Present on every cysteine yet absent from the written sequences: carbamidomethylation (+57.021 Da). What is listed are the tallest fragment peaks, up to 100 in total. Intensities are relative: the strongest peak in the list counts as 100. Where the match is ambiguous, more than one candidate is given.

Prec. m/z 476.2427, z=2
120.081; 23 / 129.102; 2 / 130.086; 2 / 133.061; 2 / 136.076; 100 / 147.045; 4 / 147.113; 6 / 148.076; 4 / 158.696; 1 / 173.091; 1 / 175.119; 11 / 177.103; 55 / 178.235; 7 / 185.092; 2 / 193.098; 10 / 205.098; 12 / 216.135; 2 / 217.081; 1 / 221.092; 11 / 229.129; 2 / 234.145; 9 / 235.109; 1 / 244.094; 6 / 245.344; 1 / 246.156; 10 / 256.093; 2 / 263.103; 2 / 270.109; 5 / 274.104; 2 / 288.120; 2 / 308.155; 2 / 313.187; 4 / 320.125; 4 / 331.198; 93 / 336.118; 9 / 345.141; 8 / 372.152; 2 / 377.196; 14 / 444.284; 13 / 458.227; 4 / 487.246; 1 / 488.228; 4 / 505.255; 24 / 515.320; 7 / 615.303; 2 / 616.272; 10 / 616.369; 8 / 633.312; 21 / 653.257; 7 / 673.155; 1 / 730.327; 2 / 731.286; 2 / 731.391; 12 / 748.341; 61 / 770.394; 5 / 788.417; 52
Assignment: YGDTALPSK
Est. probability: 99%
Theoretical neutral mass: 950.4709 Da | Error: -0.1 ppm | Explained intensity: 54% | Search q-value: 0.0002 | From protein: Unc-112-related protein-like (LOC113498775, A0A7E5W284) | Location: 199-207 | Species: Trichoplusia ni | Stretches of unproven order: none
Peaks accounted for: 136.076 imm. Y, 331.198 y3, 788.417 y8, 444.284 y4, 731.391 y7, 221.092 b2, 193.098 a2, 234.145 y2, 336.118 b3, 345.141 int. GDTA, 616.369 y6, 515.320 y5, 147.113 y1, 270.109 int. DTA-H2O, 313.187 y3-H2O, 129.102 y1-H2O, 288.120 int. DTA, 130.086 y1-NH3, 185.092 int. PS, 274.104 int. GDT, 216.135 y2-H2O, 256.093 int. GDT-H2O, 217.081 int. DT, 173.091 int. TA

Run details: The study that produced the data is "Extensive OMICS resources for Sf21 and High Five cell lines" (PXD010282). The study's record names Spodoptera frugiperda and Trichoplusia ni. Experimental condition: strain: High Five; material: cells; extract: tryptic peptides, high pH reversed-phase prefractionated; method: MaxQuant Andromeda peak list, HCD FTMS. Digest: trypsin. Fragment peaks have been charge-reduced to 1+ wherever their charge could be determined.